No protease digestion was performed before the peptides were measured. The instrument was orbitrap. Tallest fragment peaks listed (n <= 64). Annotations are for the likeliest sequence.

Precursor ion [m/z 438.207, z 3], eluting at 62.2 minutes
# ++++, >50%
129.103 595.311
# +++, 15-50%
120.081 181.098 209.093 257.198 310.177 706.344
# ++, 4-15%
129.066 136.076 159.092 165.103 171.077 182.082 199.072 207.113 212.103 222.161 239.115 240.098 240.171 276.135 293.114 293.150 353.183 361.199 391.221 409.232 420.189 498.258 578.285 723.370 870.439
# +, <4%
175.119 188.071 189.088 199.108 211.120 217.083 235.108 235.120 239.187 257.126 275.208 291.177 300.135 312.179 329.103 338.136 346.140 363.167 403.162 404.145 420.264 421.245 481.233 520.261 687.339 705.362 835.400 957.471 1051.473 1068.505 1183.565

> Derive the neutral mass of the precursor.
Computed: 1311.599 Da. Method: (m/z − 1.00728) × 3.

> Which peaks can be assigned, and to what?
361.199 y2 | 498.258 y3 | 595.311 y4 | 723.370 y5 | 870.439 y6 | 957.471 y7 | 1183.565 y9 | 481.233 y3-NH3 | 578.285 y4-NH3 | 706.344 y5-NH3 | 1068.505 y8-H2O | 209.093 b2-H2O | 338.136 b3-H2O | 199.108 a2 | 189.088 internal ES-CO | 199.072 internal ES-H2O | 207.113 internal SF-CO | 217.083 internal ES | 235.108 internal SF | 235.120 internal PH | 276.135 internal FQ | 363.167 internal SFQ | 391.221 internal PHR | 120.081 imm. F | 159.092 imm. W

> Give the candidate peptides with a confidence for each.
EPESFQPHRW
Conf.: almost certain, 99%
Not ruled out: none close

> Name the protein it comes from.
Sterol 26-hydroxylase, mitochondrial (CYP27A1, Q02318), residues 440 to 449.

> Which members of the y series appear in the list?
y2, y3, y4, y5, y6, y7 and y9.

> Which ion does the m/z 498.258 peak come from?
m/z 498.258, ion y3, the last 3 residues (HRW), charge 1+.